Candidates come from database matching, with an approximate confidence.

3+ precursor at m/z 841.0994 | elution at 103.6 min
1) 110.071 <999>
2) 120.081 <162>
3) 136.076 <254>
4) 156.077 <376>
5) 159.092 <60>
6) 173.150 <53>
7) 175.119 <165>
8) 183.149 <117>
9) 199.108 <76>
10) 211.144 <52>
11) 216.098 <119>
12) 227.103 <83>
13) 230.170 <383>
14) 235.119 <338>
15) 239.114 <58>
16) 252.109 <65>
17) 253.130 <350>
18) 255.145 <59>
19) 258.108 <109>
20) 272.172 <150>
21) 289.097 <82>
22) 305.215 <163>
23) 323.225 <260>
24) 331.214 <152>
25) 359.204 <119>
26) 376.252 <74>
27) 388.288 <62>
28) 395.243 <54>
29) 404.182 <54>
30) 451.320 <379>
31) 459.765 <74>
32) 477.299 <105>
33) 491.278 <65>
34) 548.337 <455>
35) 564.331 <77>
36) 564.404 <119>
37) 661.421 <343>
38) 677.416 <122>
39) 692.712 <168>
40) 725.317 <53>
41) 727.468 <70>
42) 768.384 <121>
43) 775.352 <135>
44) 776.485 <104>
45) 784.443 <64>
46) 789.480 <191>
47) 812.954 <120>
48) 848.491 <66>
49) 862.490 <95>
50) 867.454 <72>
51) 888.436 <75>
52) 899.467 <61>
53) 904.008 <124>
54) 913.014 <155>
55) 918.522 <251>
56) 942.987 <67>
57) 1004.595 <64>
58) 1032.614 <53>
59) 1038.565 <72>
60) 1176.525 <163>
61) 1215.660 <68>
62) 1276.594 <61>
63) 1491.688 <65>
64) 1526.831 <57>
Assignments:
- y1 +R, 175.119
- y2 +P, 272.172
- y3 +S, 359.204
- y6 +C[Carbamidomethyl]QQ, 775.352
- y7 +L, 888.436
- y9 +C[Carbamidomethyl]Q, 1176.525
- b1 +[TMTpro]-A, 376.252
- b2 +T, 477.299
- b3 +A, 548.337
- b4 +L, 661.421
- b5 +Q, 789.480
- b6 +E, 918.522
- y2-NH3, 255.145
- tag ion, 305.215
Matches:
1. [TMTpro]-ATALQEISQVC[Carbamidomethyl]QLC[Carbamidomethyl]QQSPR - confident
Calculated monoisotopic mass: 2520.2749 Da
Explained intensity: 26%
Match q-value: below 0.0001
Protein's organism: Homo sapiens

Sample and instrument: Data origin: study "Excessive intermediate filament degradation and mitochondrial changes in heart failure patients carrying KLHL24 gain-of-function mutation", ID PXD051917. Species sampled: Homo sapiens. The digestion used trypsin. Acquisition: HCD on Orbitrap Exploris 480.